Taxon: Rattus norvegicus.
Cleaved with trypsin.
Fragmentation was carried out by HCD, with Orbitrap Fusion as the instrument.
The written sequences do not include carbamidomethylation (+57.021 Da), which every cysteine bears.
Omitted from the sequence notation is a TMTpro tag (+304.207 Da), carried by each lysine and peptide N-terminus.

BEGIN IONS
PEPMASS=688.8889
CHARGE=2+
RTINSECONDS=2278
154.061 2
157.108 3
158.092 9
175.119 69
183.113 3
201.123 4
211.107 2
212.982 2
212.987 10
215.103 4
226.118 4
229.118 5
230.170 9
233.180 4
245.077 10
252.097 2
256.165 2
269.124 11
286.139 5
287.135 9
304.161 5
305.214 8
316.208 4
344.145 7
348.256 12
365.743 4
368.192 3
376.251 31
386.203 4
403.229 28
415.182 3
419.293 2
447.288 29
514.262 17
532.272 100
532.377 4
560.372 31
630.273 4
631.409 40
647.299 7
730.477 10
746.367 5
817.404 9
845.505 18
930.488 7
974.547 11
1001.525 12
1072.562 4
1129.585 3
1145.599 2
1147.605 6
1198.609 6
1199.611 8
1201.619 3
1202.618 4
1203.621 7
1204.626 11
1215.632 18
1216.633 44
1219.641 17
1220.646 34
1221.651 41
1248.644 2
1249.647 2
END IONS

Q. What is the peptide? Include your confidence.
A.
  AALAVDEVER, 0.99

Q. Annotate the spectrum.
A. 532.272: y4; 175.119: y1; 631.409: b4; 560.372: b3; 376.251: b1; 447.288: b2; 403.229: y3; 845.505: b6; 514.262: y4-H2O; 348.256: a1; 1001.525: y9; 974.547: b7; 730.477: b5; 245.077: int DE; 158.092: y1-NH3; 817.404: y7; 287.135: y2-NH3; 305.214: tag ion; 647.299: y5; 344.145: int VDE; 930.488: y8; 746.367: y6; 229.118: int EV; 286.139: int AVD; 304.161: y2; 532.377: a3; 630.273: y5-NH3; 386.203: y3-NH3; 215.103: int VD; 201.123: int EV-CO; 415.182: int AVDE; 157.108: y1-H2O; 256.165: int ALA; 419.293: a2; 211.107: int EV-H2O

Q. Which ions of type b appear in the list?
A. b1, b2, b3, b4, b5, b6 and b7.

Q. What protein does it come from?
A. Eukaryotic translation initiation factor 4 gamma 1 (Eif4g1, D3ZU13), residues 1234 to 1243; number of other genes with the same peptide: 2.

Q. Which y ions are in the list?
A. y1, y2, y3, y4, y5, y6, y7, y8 and y9.

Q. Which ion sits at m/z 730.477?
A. Ion b5 is the peak at m/z 730.477: the first 5 residues (AALAV), charge 1+.